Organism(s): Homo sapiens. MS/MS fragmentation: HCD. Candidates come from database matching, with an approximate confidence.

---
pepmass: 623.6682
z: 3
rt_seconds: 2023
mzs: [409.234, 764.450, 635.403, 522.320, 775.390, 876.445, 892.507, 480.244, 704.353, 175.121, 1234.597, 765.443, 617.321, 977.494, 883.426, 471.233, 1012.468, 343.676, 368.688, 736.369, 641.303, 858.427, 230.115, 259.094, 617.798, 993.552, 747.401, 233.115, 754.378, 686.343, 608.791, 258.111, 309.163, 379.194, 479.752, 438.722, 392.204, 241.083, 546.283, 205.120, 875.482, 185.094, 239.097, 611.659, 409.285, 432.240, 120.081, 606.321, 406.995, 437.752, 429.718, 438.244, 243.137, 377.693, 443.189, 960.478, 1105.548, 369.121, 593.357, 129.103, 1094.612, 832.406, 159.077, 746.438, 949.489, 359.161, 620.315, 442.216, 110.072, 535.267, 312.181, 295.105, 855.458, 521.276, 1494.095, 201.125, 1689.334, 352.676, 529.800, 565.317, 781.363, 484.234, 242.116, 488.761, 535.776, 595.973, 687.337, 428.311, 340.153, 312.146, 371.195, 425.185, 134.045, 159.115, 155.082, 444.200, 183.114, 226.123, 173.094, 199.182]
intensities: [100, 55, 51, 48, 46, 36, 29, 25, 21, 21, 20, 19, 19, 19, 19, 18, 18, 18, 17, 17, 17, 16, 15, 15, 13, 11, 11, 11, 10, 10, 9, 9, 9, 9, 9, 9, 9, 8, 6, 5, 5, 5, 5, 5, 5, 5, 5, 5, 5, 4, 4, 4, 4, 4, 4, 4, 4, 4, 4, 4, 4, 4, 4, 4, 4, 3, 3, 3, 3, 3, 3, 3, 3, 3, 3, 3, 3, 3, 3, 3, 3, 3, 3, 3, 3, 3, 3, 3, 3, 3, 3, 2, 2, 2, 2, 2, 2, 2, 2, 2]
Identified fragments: 175.121 -> y1; 312.181 -> y2; 409.234 -> y3; 205.120 -> y3++; 522.320 -> y4; 635.403 -> y5; 764.450 -> y6; 892.507 -> y7; 993.552 -> y8; 1094.612 -> y9; 432.240 -> b3; 546.283 -> b4; 617.321 -> b5; 309.163 -> b5++; 704.353 -> b6; 352.676 -> b6++; 775.390 -> b7; 876.445 -> b8; 438.722 -> b8++; 977.494 -> b9; 1105.548 -> b10; 1234.597 -> b11; 617.798 -> b11++; 392.204 -> y3-NH3; 746.438 -> y6-H2O; 875.482 -> y7-NH3; 437.752 -> y7-H2O++; 438.244 -> y7-NH3++; 686.343 -> b6-H2O; 343.676 -> b6-H2O++; 379.194 -> b7-H2O++; 858.427 -> b8-H2O; 429.718 -> b8-H2O++; 480.244 -> b9-H2O++; 608.791 -> b11-H2O++; 747.401 -> a7; 949.489 -> a9; 155.082 -> internal-AT-H2O; 159.077 -> internal-AS; 173.094 -> internal-AT; 230.115 -> internal-TQ; 243.137 -> internal-EI; 258.111 -> internal-QE; 359.161 -> internal-TQE; 371.195 -> internal-QEI; 110.072 -> H immonium; 120.081 -> F immonium
Assignment: RFQNASATTQEIIPHR [99%]
Modifications: none; Theoretical neutral mass: 1867.9653 Da; Precursor mass error: +9.3 ppm; Share of listed intensity explained: 70%; Bond coverage: 13 of 15; Protein: Aminopeptidase O (AOPEP, Q8N6M6); Protein positions: 386-401; Order not fixed by the main ion series: R1-Q3